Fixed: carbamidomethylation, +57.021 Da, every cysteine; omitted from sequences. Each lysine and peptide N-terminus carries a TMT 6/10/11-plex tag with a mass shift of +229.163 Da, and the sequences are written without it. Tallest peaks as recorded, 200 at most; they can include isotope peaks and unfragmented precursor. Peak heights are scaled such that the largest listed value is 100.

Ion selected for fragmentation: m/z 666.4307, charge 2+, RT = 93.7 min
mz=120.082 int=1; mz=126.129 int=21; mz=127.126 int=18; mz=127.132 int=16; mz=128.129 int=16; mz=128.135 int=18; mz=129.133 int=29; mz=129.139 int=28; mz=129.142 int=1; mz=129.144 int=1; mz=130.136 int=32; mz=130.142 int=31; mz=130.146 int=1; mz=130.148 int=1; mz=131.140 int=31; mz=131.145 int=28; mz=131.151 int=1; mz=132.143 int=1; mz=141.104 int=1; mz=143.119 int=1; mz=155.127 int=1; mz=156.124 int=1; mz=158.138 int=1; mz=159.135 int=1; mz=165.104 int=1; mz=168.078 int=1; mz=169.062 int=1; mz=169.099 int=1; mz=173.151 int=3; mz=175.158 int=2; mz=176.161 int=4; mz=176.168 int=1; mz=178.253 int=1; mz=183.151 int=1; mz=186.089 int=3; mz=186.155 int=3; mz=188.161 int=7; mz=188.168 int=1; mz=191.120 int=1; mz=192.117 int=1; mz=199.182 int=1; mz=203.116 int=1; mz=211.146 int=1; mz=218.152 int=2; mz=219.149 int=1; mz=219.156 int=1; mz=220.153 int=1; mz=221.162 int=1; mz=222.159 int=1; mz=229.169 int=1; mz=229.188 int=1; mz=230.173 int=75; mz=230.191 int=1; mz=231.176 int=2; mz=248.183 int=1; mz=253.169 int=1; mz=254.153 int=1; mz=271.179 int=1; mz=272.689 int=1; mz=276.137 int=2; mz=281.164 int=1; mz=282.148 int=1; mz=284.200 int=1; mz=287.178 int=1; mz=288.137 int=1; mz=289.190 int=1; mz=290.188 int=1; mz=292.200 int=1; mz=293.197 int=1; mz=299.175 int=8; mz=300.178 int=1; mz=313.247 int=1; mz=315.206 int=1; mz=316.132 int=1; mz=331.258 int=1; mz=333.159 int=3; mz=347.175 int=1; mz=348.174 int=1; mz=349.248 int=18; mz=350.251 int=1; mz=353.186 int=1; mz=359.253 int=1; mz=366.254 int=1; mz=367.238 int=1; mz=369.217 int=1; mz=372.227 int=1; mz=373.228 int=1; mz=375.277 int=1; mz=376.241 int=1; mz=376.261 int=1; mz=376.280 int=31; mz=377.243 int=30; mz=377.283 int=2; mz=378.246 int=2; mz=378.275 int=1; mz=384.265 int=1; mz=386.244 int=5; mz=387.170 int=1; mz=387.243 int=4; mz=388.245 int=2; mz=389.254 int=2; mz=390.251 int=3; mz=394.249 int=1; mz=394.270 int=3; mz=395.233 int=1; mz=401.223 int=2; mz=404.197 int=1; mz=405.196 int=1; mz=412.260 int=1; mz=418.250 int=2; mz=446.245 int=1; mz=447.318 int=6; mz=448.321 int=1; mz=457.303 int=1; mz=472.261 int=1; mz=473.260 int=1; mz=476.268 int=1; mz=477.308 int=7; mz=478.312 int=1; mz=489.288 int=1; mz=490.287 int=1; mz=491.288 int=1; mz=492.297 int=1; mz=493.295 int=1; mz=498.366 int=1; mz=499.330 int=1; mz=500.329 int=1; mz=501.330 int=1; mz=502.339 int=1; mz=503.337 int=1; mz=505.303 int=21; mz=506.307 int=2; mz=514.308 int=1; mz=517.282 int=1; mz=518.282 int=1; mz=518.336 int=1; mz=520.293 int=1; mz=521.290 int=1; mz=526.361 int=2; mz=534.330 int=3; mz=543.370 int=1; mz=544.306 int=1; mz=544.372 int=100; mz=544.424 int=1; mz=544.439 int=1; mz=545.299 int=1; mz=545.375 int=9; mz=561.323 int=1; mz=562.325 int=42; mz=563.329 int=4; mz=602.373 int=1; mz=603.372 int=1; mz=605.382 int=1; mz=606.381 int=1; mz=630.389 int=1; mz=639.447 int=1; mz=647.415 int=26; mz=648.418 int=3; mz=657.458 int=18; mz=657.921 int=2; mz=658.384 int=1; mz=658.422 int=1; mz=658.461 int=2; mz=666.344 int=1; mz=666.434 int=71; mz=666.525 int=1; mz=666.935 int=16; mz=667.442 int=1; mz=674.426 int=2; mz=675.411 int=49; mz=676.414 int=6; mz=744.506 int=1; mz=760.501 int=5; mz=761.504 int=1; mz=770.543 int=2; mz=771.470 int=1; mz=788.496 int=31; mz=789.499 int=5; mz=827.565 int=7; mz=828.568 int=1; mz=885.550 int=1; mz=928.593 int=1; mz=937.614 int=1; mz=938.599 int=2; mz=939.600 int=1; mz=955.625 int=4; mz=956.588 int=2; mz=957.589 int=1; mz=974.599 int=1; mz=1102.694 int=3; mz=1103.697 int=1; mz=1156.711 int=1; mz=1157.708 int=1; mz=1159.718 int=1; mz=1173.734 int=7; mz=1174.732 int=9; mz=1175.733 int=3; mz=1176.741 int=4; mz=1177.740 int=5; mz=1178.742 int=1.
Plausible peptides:
* FQGIIPAK (secure, 99%)
Elemental formula: C58[13C]8H108N12[15N]2O14
Precursor mass error: +6.7 ppm
Bond coverage: 7 of 7
Protein match: Beta sliding clamp (Dhaf_0002, B8FXW7)
Organism: Desulfitobacterium hafniense
Observed mass: 1330.847 Da
Ions assigned:
544.372,y3
230.173,intact tag
666.434,precursor++
675.411,b4
562.325,b3
130.136,reporter ion
376.280,y1
131.140,reporter ion
130.142,reporter ion
788.496,b5
377.243,b1
129.133,reporter ion
131.145,reporter ion
129.139,reporter ion
647.415,a4
505.303,b2
126.129,reporter ion
349.248,a1
127.126,reporter ion
128.135,reporter ion
657.458,y4
666.935,precursor++ M+1
127.132,reporter ion
128.129,reporter ion
299.175,int(QGI)
477.308,a2
827.565,y6
447.318,y2
676.414,b4 M+1
760.501,a5
789.499,b5 M+1
955.625,y7
563.329,b3 M+1
186.089,int(QG)
534.330,a3
648.418,a4 M+1
938.599,y7-NH3
657.921,precursor-NH3++
231.176,intact tag M+1
956.588,b7
770.543,y5
506.307,b2 M+1
378.246,b1 M+1
526.361,y3-H2O
377.283,y1 M+1
120.082,immonium F
658.384,b4-NH3
828.568,y6 M+1
350.251,a1 M+1
412.260,int(QGII)
771.470,b5-NH3
761.504,a5 M+1
359.253,y1-NH3
928.593,a7
885.550,b6
478.312,a2 M+1
667.442,precursor++ M+2
141.104,int(PA-CO)
169.099,int(PA)
183.151,int(IP-CO)
211.146,int(IP)
130.146,reporter ion
284.200,int(GII)
129.144,reporter ion
131.151,reporter ion
545.299,b3-NH3
130.148,reporter ion
129.142,reporter ion
658.422,precursor-NH3++ M+1
448.321,y2 M+1
132.143,reporter ion M+1
300.178,int(QGI) M+1
939.600,y7-NH3 M+1
639.447,y4-H2O
957.589,b7 M+1

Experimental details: Source organism: Desulfitobacterium hafniense DCB-2. Recorded for this sample: strain: DCB-2; material: cells; extract: OFF-Gel peptide fraction; fraction: 12. Digestion of the proteins employed trypsin. Spectra were recorded on Orbitrap Fusion Lumos using HCD fragmentation.